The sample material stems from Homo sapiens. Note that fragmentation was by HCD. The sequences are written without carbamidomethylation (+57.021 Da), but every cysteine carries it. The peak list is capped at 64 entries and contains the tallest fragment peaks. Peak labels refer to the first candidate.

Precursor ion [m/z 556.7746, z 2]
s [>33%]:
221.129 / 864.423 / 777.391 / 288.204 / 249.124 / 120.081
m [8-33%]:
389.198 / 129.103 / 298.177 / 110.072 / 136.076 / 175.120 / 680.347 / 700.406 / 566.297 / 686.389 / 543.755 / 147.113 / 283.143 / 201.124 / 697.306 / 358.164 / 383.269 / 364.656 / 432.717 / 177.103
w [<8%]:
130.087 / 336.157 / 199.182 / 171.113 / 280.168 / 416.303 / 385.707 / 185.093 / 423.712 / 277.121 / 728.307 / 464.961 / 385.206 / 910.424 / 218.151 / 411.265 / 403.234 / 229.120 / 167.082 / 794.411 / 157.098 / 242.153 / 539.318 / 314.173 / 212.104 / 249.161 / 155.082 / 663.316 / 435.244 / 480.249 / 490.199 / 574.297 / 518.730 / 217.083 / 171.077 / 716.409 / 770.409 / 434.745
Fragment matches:
175.120 → y1
288.204 → y2
403.234 → y3
566.297 → y4
680.347 → y5
777.391 → y6
389.198 → y6(2+)
864.423 → y7
432.717 → y7(2+)
249.124 → b2
336.157 → b3
663.316 → y5-NH3
423.712 → y7-H2O(2+)
221.129 → a2
157.098 → int(SP-CO)
167.082 → int(SP-H2O)
185.093 → int(SP)
201.124 → int(DL-CO)
212.104 → int(PN)
229.120 → int(DL)
490.199 → int(PNYD)
120.081 → imm. F
136.076 → imm. Y
Top hit: TFSPNYDLR
Match confidence: 99%
Molecular formula: C50H73N13O16 | Calculated mass: 1111.5298 Da | Explained intensity: 64% | Backbone bonds with an ion: 7 of 8 | Taxon: Homo sapiens | Observed mass: 1111.535 Da | Residues whose order the peaks leave open: T1-F2